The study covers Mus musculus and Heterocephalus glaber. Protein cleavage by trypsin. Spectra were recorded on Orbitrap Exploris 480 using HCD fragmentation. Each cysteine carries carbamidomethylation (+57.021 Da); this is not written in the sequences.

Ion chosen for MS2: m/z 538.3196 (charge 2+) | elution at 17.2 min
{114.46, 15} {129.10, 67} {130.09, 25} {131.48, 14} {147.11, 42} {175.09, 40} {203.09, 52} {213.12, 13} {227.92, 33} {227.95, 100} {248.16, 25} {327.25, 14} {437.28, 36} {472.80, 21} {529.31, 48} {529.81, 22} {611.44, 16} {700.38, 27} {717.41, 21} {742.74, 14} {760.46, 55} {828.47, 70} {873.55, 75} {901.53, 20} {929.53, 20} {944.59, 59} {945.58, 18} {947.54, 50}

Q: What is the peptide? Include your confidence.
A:
1) MALIRDKTK (confident)

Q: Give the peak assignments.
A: 873.55 y7; 828.47 b7; 129.10 y1-H2O; 944.59 y8; 760.46 y6; 203.09 b2; 529.31 parent-H2O 2+; 147.11 y1; 175.09 a2; 437.28 y7 2+; 700.38 b6; 248.16 y2; 130.09 y1-NH3; 529.81 parent-NH3 2+; 472.80 y8 2+; 929.53 b8; 901.53 a8

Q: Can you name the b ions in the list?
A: b2, b6, b7 and b8.